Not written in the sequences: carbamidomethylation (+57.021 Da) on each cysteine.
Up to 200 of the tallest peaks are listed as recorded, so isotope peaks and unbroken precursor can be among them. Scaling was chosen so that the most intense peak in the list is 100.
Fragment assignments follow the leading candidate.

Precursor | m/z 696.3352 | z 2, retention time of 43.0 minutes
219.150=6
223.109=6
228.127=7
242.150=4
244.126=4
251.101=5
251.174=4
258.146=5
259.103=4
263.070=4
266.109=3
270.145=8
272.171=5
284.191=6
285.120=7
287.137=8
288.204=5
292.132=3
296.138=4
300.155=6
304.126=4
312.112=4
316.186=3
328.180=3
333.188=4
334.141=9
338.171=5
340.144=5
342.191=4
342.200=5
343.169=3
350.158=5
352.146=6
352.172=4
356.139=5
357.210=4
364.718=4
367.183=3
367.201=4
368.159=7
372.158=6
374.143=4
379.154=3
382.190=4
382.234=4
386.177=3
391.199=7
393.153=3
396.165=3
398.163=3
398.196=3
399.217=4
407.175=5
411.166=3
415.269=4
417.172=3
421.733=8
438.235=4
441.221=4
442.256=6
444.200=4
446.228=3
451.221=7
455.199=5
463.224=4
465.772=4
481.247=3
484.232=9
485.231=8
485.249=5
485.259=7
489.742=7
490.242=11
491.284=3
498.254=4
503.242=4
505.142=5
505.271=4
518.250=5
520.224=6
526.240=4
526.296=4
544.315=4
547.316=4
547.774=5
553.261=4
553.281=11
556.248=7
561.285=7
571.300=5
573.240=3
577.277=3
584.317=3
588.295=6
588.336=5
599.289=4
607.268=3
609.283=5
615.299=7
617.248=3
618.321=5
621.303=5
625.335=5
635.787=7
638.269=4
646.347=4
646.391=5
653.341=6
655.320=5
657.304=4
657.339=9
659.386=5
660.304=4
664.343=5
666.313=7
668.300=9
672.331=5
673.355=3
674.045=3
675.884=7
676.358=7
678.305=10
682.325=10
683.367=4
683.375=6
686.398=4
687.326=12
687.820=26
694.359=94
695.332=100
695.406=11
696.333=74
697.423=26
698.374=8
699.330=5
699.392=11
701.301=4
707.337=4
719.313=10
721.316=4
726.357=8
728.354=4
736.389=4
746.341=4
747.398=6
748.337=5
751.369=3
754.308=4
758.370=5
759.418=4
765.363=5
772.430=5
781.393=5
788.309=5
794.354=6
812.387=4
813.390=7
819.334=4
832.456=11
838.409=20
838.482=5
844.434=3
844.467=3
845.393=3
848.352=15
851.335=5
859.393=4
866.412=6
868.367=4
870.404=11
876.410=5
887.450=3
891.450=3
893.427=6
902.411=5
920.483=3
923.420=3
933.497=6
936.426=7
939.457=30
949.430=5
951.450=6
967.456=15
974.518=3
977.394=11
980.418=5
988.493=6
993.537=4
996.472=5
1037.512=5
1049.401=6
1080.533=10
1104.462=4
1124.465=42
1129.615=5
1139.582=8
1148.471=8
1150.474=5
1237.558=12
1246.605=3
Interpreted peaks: 490.242 y3 | 719.313 y6 | 848.352 y7 | 977.394 y8 | 1124.465 y9 | 1237.558 y10 | 415.269 b3 | 544.315 b4 | 673.355 b5 | 902.411 b8 | 609.283 b10 2+ | 287.137 y2-NH3 | 701.301 y6-H2O | 251.174 b2-NH3 | 526.296 b4-H2O | 328.180 b5-H2O 2+ | 687.326 precursor-H2O 2+ | 687.820 precursor-NH3 2+ | 696.333 precursor 2+
Match: (+26)-KLFEEGGDWER, toss-up, 50%
Measured neutral mass: 1390.656 Da

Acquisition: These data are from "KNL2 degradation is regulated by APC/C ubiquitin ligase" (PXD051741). Origin (species): Arabidopsis thaliana. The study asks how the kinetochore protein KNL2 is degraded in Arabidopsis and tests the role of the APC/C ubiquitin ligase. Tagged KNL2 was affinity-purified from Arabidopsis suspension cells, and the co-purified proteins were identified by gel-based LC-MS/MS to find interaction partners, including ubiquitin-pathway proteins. Conditions of this sample: extract: IgG bead affinity purification, in-gel tryptic digest. The digestion used trypsin. Note that the instrument was maXis.